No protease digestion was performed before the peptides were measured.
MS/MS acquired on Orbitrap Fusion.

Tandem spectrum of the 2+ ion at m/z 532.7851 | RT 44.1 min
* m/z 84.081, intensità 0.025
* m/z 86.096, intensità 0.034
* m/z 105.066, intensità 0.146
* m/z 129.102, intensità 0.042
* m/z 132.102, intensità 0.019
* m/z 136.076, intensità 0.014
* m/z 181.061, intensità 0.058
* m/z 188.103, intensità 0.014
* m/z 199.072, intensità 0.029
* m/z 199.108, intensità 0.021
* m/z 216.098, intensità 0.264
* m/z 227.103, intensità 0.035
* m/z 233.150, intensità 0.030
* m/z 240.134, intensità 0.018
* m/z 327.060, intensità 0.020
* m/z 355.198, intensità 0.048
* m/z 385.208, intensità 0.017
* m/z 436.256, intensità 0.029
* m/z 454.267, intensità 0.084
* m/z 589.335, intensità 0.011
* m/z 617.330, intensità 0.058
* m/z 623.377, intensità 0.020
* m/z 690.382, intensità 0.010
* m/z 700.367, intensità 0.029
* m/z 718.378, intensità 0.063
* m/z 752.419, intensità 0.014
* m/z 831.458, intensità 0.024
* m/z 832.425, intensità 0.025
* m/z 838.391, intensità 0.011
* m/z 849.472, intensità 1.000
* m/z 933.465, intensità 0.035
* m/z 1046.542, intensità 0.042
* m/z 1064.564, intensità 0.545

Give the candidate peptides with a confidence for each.
SQPEKVYTL (confident)

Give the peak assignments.
imm K-NH3 = 84.08 | imm L/I = 86.10 | y1 = 132.10 | imm Y = 136.08 | a2 = 188.10 | b2-NH3 = 199.07 | int. PE-CO = 199.11 | b2 = 216.10 | int. PE = 227.10 | y2 = 233.15 | int. PEK = 355.20 | int. PEKV = 454.27 | int. PEKVY = 617.33 | y5 = 623.38 | int. PEKVYT = 718.38 | y6 = 752.42 | y7-H2O = 831.46 | b7 = 832.43 | y7 = 849.47 | b8 = 933.47 | precursor = 1064.56

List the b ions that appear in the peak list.
b2, b7 and b8.

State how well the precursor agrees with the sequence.
The expected m/z is 532.7848, making the error +0.6 ppm.

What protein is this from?
Mitotic checkpoint protein BUB3 (BUB3, O43684), residues 135 to 143.

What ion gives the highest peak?
That's y7 at m/z 849.472, in other words the last 7 residues (PEKVYTL), charge 1+.